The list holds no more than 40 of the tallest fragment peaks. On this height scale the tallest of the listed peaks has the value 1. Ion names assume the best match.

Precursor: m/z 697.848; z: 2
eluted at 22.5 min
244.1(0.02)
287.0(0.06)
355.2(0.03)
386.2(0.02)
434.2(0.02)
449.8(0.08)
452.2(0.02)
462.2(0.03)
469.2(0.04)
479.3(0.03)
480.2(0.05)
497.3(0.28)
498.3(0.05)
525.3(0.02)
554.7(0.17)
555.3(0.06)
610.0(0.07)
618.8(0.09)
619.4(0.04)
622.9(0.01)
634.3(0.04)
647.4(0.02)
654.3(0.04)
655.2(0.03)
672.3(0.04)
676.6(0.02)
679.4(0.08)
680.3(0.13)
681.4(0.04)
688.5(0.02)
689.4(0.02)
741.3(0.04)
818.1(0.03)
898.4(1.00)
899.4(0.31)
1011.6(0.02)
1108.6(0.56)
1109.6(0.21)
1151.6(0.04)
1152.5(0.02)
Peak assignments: 244.1 y2 +PK | 672.3 y6 | 898.4 y8 +PE | 449.8 y8^2 | 1011.6 y9 +I | 1108.6 y10 +P | 554.7 y10^2 | 618.8 y11^2 +Q | 647.4 y12^2 +G | 287.0 b3 +TGQ | 497.3 b5 +PI | 1151.6 b11 | 355.2 y3-NH3 | 654.3 y6-H2O | 479.3 b5-H2O | 480.2 b5-NH3 | 469.2 a5 | 498.3 b5 13C | 899.4 y8 13C | 1109.6 y10 13C | 1152.5 b11 13C
Best candidate: TGQPIPEGNEQPK
Reliability: high, 99%
Elemental formula: C59H95N17O22
Bond coverage: 7 of 12
Protein match: Uncharacterized protein (SAMN02745229_04003, A0A1M6G0C2)
Precursor neutral mass: 1393.681 Da
Peptide ends: one end was not made by the enzyme
Residues the ladder does not order: P6-E7, G8-Q11, P12-K13

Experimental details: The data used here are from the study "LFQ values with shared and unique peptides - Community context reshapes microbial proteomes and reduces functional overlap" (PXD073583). Proteins were digested with trypsin. Fragmentation type: CID. Fragment tolerance: 0.5 m/z.